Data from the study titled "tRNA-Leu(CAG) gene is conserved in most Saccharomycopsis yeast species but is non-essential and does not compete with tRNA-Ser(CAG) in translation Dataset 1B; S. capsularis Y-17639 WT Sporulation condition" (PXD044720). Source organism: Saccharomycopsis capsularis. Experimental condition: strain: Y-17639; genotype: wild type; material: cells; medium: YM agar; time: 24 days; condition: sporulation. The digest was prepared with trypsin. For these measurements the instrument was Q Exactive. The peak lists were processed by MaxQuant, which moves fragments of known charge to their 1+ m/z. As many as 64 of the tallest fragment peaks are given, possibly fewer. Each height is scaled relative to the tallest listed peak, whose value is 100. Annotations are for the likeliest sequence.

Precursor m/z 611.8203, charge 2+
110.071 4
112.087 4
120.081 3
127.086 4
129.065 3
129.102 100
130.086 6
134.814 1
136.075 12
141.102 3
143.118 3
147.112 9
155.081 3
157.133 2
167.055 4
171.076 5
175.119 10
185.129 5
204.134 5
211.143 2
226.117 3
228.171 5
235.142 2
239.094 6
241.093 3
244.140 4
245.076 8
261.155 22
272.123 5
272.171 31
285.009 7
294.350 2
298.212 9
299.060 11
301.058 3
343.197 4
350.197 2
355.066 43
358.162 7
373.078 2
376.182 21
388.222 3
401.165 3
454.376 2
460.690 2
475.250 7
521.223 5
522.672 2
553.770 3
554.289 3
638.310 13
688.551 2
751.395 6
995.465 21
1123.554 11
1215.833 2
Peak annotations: 147.112 [y_1 +K], 204.134 [y_2 +G], 261.155 [y_3 +G], 376.182 [y_4 +N(+0.98)], 475.250 [y_5 +V], 638.310 [y_6 +Y], 751.395 [y_7 +I], 995.465 [y_9 +DE], 1123.554 [y_10 +K], 228.171 [b_2 +VK], 343.197 [b_3 +D], 129.102 [y_1-H2O], 130.086 [y_1-NH3], 553.770 [y_10-NH3^2], 211.143 [b_2-NH3], 272.123 [int VN(+0.98)G], 358.162 [int DEI], 521.223 [int DEIY], 136.075 [imm. Y]
Ranked matches:
  VKDEIYVN(+0.98)GGK (prob. 0.99)
Chemical formula: C54H87N13O19 | Precursor mass error: +1.6 ppm | Share of listed intensity explained: 56% | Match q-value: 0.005 | Protein match: Mannose-1-phosphate guanyltransferase (DASC09_063360, A0AAV5QVR3) | Residues: 336-346